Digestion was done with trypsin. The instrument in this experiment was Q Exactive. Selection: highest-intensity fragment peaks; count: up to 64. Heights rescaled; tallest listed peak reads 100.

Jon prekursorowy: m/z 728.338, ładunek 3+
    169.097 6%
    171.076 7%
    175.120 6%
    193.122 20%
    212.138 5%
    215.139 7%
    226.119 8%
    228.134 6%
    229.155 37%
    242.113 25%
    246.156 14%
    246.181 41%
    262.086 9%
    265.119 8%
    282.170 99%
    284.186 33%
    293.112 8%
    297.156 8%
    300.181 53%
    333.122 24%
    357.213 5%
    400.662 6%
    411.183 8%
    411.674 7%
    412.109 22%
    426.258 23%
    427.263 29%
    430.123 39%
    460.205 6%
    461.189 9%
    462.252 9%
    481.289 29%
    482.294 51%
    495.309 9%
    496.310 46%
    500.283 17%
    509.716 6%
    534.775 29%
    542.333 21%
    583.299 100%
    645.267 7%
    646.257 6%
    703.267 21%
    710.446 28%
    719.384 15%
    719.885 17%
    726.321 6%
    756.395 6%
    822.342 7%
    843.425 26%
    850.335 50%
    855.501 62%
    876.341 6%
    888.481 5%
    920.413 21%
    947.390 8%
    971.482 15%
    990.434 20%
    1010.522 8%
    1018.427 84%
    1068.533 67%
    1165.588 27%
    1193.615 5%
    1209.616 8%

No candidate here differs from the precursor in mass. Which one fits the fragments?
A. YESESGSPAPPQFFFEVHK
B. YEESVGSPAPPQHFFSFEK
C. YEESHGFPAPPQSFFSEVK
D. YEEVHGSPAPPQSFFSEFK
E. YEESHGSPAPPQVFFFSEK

YEESHGFPAPPQSFFSEVK, option C. The b and y ions that match come to 1 for A, 2 for B, 15 for C, 1 for D and 3 for E.

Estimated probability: 99%
Fragment ions: y10++ = 583.299 | b9 = 1018.427 | y9 = 1068.533 | b7 = 850.335 | y2 = 246.181 | y2-NH3 = 229.155 | y9++ = 534.775 | y10 = 1165.588 | y7 = 843.425 | b6 = 703.267 | a9 = 990.434 | y8 = 971.482 | y4 = 462.252 | b8 = 947.390 | a2 = 265.119 | b2 = 293.112 | a7 = 822.342 | y6 = 756.395 | b9++ = 509.716 | y3-H2O = 357.213